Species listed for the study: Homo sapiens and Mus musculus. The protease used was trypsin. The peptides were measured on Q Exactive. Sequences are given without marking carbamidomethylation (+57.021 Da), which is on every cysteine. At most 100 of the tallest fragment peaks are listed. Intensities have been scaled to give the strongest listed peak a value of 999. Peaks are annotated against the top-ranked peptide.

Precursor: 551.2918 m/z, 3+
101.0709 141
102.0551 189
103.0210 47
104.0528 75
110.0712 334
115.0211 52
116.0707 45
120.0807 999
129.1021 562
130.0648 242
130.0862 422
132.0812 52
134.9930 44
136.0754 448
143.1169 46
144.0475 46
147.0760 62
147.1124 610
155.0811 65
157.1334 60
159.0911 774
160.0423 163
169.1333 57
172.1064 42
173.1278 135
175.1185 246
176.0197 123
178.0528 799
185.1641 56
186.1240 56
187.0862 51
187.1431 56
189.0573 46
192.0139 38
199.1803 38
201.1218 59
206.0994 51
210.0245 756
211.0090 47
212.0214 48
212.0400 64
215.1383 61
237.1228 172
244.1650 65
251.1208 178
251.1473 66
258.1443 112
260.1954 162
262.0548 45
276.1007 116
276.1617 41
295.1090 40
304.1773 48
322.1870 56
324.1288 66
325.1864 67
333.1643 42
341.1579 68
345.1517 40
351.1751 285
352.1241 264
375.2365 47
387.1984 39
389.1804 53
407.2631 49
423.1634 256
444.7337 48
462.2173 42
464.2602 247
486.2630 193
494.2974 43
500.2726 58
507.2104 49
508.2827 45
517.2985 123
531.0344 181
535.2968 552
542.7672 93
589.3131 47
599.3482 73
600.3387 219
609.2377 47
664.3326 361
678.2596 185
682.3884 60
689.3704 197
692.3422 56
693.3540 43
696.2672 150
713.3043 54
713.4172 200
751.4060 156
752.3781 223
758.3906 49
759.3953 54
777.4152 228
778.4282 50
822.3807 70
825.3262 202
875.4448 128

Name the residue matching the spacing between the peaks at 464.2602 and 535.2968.
It works out to 71.0366, which fits alanine (A) (residue mass 71.0371).

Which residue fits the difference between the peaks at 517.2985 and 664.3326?
Gap 147.0341: methionine (M) with oxidation, residue mass 147.0354.

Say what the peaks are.
101.0709 -> imm(Q) | 102.0551 -> imm(E) | 104.0528 -> imm(M) | 110.0712 -> imm(H) | 129.1021 -> y1-H2O | 130.0862 -> y1-NH3 | 147.1124 -> y1 | 159.0911 -> imm(W) | 186.1240 -> a2 | 258.1443 -> y2-H2O | 322.1870 -> HLA internal | 333.1643 -> b3-H2O | 341.1579 -> PGW internal | 351.1751 -> b3 | 464.2602 -> b4 | 500.2726 -> y4-NH3 | 517.2985 -> y4 | 535.2968 -> b5 | 664.3326 -> y5 | 689.3704 -> b7 | 713.4172 -> y6-CH4SO | 777.4152 -> y6 | 875.4448 -> b8

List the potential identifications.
{"NVHLAPGWLM(+15.99)QLEK": "99%"}

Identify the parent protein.
Cytoplasmic dynein 1 heavy chain 1 (DYNC1H1, Q14204, Homo sapiens), residues 4098 to 4111 (not unique: other genes encoding it, 1).

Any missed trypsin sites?
Zero missed sites.